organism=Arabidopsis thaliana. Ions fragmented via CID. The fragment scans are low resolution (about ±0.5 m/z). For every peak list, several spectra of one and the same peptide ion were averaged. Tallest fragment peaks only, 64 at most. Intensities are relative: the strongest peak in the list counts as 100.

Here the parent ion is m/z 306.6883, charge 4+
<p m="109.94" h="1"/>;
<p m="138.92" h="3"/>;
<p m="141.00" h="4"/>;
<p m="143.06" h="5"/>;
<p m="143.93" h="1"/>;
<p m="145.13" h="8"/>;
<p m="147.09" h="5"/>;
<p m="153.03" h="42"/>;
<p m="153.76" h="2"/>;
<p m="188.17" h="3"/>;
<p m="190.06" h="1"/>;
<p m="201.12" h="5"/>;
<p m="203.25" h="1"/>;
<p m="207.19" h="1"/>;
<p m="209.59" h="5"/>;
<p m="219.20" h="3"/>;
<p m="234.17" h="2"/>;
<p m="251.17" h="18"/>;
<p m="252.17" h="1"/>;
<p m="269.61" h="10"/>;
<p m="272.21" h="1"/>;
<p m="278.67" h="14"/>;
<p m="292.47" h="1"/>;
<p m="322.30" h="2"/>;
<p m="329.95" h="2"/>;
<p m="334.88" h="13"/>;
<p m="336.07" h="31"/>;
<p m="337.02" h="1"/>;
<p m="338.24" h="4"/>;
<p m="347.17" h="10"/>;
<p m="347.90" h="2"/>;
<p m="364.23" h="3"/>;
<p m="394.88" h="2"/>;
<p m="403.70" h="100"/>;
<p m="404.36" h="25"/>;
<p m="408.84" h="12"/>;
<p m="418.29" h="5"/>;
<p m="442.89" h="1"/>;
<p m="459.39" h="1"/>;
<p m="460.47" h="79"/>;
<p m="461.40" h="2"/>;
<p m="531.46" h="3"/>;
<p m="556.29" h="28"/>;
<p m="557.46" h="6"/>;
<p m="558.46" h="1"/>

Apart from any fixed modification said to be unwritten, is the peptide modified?
Yes, record an iTRAQ 8-plex tag on the N-terminus.

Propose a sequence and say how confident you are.
(itraq8)-LLHPHFR (confident)

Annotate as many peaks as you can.
- y6^2, 403.70
- y4, 556.29
- y4^2, 278.67
- b3^2, 334.88
- y6^3 or y4-H2O^2, 269.61
- y5^2, 347.17
- y4+i, 557.46
- b1, 418.29
- b2, 531.46
- y2, 322.30